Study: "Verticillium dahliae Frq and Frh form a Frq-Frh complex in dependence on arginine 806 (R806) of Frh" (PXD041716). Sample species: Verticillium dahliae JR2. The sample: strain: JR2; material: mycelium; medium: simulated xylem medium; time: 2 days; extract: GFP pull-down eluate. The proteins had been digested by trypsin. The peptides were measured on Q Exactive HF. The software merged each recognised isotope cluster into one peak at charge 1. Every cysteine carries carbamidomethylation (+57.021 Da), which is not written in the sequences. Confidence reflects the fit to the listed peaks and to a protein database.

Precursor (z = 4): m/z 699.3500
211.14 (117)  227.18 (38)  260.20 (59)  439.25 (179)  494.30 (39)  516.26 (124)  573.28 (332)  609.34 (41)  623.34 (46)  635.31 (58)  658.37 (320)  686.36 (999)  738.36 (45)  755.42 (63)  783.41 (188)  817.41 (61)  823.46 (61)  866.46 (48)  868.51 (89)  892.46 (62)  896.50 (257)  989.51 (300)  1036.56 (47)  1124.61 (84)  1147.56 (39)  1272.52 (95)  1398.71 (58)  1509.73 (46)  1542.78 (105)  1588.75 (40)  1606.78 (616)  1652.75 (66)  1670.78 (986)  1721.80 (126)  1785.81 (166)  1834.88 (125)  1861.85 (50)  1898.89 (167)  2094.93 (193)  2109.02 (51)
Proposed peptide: RFPDGLPILDPM[+15.9949]ENM[+15.9949]GIKDESFIK
Posterior probability: 98%
Other candidates: none close
Molecular formula: C124H196N30O39S2; Precursor error: -0.3 ppm; Precursor neutral mass: 2793.371 Da; Stretches of unproven order: R1-D4, P11-M15, G16-I17, S21-F22, I23-K24
Ion assignments: internal LP at 211.14; internal IL at 227.18; y2 at 260.20; internal PILD at 439.25; y4 at 494.30; b4 at 516.26; b5 at 573.28; y5 at 623.34; a6 at 658.37; b6 at 686.36; y6 at 738.36; a7 at 755.42; b7 at 783.41; y7 at 866.46; a8 at 868.51; b8 at 896.50; y9 at 1036.56; b10 at 1124.61; y13-CH4SO at 1509.73; y14-CH4SO at 1606.78; y14-H2O at 1652.75; y14 at 1670.78; y15-CH4SO at 1721.80; y15 at 1785.81; y16-CH4SO at 1834.88; y16 at 1898.89; y18 at 2109.02